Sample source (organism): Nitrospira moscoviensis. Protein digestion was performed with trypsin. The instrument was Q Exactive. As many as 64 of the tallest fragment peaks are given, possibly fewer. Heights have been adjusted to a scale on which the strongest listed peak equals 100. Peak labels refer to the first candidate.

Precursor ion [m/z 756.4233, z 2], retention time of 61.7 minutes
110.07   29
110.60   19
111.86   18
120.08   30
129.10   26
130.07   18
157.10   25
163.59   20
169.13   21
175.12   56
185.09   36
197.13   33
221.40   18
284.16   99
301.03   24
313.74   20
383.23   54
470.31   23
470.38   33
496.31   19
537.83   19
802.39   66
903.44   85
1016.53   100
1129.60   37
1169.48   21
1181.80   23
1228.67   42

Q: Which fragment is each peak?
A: 175.12: y1, 802.39: y8, 903.44: y9, 1016.53: y10, 1129.60: y11, 1228.67: y12, 185.09: b2, 284.16: b3, 383.23: b4, 496.31: b5, 157.10: a2, 169.13: PV-28 internal, 197.13: PV internal

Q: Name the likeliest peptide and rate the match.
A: SPVVLLTGSPGLSER - 0.99

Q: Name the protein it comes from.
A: Pyruvate decarboxylase (cfp, A0A0K2GF34), residues 93 to 107.